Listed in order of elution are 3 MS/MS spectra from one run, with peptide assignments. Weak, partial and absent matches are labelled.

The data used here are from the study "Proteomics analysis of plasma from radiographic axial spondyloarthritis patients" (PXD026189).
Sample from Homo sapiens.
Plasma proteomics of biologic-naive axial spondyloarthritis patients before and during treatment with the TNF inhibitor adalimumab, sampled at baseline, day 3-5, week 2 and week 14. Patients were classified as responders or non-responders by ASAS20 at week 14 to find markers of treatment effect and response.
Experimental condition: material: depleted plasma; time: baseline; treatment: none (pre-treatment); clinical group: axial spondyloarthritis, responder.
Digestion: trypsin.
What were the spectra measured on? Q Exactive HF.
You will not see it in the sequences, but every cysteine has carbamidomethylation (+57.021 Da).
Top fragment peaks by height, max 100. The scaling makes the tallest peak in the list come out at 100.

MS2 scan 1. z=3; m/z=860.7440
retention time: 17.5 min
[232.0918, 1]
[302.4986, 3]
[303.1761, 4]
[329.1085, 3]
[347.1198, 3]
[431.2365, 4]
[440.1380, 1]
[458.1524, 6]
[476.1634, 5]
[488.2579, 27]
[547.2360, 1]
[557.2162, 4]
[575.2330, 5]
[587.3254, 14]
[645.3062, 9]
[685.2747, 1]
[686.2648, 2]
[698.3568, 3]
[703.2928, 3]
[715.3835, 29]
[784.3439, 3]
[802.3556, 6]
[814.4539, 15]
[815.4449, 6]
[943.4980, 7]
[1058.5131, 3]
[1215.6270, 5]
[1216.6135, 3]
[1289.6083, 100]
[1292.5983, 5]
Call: no reliable match

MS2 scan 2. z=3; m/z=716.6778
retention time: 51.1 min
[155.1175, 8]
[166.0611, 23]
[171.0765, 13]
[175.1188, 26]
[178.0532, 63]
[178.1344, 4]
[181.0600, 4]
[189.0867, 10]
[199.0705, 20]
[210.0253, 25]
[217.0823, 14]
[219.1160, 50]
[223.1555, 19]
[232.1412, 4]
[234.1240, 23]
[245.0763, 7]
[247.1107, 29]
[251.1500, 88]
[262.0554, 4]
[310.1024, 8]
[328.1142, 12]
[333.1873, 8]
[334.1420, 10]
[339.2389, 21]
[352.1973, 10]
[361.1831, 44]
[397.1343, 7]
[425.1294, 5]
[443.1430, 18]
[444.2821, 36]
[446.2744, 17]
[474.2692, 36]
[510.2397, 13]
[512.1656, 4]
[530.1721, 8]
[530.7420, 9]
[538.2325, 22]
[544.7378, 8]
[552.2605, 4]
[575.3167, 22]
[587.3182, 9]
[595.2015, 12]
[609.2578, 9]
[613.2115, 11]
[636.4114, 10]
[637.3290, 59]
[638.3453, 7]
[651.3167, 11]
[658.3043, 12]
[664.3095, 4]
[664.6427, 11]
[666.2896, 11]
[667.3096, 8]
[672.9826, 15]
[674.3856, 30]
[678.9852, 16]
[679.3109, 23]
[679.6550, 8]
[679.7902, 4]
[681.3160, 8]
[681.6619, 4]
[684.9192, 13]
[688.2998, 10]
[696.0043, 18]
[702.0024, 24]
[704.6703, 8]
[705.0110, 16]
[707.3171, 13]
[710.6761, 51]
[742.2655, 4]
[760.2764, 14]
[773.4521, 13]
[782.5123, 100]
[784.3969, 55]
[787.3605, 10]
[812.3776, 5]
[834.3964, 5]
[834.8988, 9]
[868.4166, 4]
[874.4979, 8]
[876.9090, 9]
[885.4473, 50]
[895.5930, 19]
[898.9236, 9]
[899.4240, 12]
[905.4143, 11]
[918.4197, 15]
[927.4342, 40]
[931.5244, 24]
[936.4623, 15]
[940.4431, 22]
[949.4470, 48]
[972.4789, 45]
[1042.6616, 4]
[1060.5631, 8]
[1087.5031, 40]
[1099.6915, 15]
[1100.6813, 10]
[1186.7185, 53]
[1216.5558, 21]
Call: LHTEAQIQEEGTVVELTGR and a calcium ion in place of two protons (+37.947 Da), position not fixed by the fragments, probability 90%
Matched peaks:
- b2, 251.15
- p-H2O^3, 710.68
- y17^2, 949.45
- y6, 674.39
- y1, 175.12
- y9, 931.52
- y17-H2O^2, 940.44
- y5, 575.32
- a2, 223.16
- y4, 446.27
- y18^3, 678.99
- y7, 773.45
- b16-H2O^2, 899.42
- b12^2, 688.30
- b3, 352.20
- b14^2, 787.36
- b10^2, 609.26
- y16^2, 898.92
- y10, 1060.56
- b9^2, 544.74
- y8, 874.50
- y3, 333.19
- b12-NH3^2, 679.79
- y2, 232.14

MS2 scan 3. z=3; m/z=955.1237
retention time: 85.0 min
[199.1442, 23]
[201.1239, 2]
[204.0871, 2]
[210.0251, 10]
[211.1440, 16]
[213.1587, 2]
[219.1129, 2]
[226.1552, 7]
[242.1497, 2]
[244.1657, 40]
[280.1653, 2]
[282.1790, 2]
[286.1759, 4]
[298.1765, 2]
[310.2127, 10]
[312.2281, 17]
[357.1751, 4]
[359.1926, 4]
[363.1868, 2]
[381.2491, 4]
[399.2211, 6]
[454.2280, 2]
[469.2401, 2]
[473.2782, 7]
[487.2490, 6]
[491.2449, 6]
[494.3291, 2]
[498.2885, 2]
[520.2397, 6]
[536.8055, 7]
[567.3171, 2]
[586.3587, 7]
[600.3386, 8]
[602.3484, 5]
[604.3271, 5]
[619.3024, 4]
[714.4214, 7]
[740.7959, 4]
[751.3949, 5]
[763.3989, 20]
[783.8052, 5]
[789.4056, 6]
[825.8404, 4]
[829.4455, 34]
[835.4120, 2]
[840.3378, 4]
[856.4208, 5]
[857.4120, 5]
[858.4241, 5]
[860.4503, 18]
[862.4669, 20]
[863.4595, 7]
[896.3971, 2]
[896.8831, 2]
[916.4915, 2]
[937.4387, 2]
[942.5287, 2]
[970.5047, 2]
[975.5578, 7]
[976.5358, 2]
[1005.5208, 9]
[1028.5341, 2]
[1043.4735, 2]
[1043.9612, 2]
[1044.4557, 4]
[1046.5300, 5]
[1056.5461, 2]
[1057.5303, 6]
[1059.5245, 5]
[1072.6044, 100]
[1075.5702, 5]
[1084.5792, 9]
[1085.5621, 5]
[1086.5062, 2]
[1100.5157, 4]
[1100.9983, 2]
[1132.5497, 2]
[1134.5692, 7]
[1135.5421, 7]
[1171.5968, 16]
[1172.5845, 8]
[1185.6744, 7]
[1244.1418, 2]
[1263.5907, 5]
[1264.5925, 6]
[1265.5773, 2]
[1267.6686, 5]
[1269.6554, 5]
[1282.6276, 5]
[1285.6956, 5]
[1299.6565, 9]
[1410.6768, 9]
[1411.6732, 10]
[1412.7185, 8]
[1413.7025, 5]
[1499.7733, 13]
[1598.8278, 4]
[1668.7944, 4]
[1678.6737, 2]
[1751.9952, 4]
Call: VVSMDENFHPLNELIPLVYIQDPK and an iron(III) ion in place of three protons (+52.911 Da), position not fixed by the fragments, probability 90%
Matched peaks:
- y9, 1072.60
- y2, 244.17
- b2, 199.14
- y7, 862.47
- y6, 763.40
- internal PLV, 310.21
- y5, 600.34
- y8, 975.56
- internal PLVY, 473.28
- y9^2, 536.81
- internal PLVYIQ, 714.42
- y2-H2O, 226.16
- internal PLVYI, 586.36
- y4, 487.25
- internal YIQD, 520.24
- internal LNE, 357.18
- y15, 1752.00
- y3, 359.19
- b3, 286.18
- b14, 1678.67
- internal PLNEL, 567.32
- internal PLNE, 454.23
- y4-H2O, 469.24